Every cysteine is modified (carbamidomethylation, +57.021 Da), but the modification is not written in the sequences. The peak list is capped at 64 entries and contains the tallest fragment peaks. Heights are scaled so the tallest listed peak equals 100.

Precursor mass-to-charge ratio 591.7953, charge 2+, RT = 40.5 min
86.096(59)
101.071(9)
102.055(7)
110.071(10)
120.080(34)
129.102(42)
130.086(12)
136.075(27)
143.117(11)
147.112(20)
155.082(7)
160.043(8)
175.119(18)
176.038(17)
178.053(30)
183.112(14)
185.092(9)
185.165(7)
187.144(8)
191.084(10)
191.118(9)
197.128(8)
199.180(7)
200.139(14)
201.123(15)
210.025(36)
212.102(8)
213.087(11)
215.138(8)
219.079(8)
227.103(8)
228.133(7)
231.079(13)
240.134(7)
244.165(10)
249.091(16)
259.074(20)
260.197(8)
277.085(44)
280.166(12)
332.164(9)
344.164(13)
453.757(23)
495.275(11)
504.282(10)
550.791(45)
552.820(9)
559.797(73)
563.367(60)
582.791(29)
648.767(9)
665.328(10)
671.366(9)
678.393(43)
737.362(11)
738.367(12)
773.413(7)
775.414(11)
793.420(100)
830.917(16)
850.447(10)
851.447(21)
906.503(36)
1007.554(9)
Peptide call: (fo)-M(ox)TLDDFRIK
Confidence: fairly confident, 90%
Intensity explained: 59%
Bonds covered: 7 of 8
Organism: Homo sapiens
Observed mass: 1181.576 Da
Order not fixed by the main ion series: F6-R7
Peak identities: L/I immonium (86.096); F immonium (120.080); y1-H2O (129.102); y1-NH3 (130.086); y1 (147.112); b1 (176.038); int(TL-CO) (187.144); int(TL-H2O) (197.128); b2-CH4SO (213.087); int(TL) (215.138); a2 (249.091); b2-H2O (259.074); y2 (260.197); b2 (277.085); y7²⁺ (453.757); y8-H2O²⁺ (495.275); y8²⁺ (504.282); p-CH4SO²⁺ (559.797); y4 (563.367); p-H2O²⁺ (582.791); y5 (678.393); y6-H2O (775.414); y6 (793.420); y7 (906.503); y8 (1007.554)

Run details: The sample material stems from Mus musculus. Sample details: material: keratinocytes; genotype: Cre-inducible TurboID-MAP3K1 transgenic. The proteins underwent trypsin digestion. Fragmentation was carried out by HCD, with Orbitrap Eclipse as the instrument.